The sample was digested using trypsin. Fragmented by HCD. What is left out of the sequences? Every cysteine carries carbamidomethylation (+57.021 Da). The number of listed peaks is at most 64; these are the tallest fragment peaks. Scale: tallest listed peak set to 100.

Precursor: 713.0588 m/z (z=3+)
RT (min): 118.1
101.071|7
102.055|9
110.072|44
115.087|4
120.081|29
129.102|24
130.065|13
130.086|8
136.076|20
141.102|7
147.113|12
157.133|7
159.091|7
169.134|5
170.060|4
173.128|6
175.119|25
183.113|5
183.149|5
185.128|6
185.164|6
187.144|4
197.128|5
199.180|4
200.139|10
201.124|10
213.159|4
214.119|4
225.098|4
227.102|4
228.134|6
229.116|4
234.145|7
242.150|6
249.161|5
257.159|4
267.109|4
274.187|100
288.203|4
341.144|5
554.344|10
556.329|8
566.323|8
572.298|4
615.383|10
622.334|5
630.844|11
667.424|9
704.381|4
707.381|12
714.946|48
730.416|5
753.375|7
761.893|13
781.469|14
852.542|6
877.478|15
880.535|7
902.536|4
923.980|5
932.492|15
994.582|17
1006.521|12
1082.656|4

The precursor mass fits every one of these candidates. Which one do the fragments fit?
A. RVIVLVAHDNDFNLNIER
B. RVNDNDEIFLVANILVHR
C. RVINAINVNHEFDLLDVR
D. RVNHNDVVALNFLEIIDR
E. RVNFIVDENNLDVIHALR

Answer: C
The counts of b and y ions that match are 1 for A, 1 for B, 17 for C, 1 for D and 2 for E.

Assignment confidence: 0.99
Peaks accounted for: 102.06 = imm. E, 110.07 = imm. H, 120.08 = b2-NH3++, 157.13 = internal AI-CO, 175.12 = y1, 185.13 = internal AI, 185.16 = internal VI-CO, 200.14 = internal IN-CO, 213.16 = internal VI, 214.12 = internal NV, 228.13 = internal IN, 257.16 = y2-NH3, 267.11 = internal HE, 274.19 = y2, 554.34 = b5, 566.32 = b10++, 572.30 = y9++, 615.38 = y5, 622.33 = b11-NH3++, 630.84 = b11++, 667.42 = b6, 704.38 = b12++, 707.38 = parent-NH3+++, 730.42 = y6, 753.38 = b13-NH3++, 761.89 = b13++, 781.47 = b7, 852.54 = a8, 877.48 = y7, 880.54 = b8, 923.98 = b16-NH3++, 932.49 = b16++, 994.58 = b9, 1006.52 = y8